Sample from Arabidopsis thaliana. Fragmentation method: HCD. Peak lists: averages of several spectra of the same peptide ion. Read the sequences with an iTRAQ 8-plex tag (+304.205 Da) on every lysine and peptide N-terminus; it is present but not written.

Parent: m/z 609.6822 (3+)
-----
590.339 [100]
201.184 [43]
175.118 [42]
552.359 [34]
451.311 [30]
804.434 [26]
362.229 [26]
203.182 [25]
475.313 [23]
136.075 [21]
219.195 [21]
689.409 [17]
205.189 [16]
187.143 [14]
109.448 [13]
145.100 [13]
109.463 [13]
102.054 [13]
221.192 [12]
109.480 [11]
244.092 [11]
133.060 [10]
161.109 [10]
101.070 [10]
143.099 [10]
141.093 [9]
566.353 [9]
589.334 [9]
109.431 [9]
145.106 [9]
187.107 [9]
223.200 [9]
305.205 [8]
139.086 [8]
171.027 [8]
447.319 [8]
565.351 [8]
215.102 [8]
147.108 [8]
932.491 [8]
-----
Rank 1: GLDVDQETLTK
Confidence: 0.99
Mods: only the fixed ones; Matched intensity: 44%; Protein match: Presequence protease 1, chloroplastic/mitochondrial (PREP1, Q9LJL3); Species: Arabidopsis thaliana
What each peak is:
101.070: imm. Q
102.054: imm. E
305.205: cleaved tag
362.229: b1+
447.319: a2+
451.311: y1+
475.313: b2+
552.359: y2+
590.339: b3+
689.409: b4+
804.434: b5+
932.491: b6+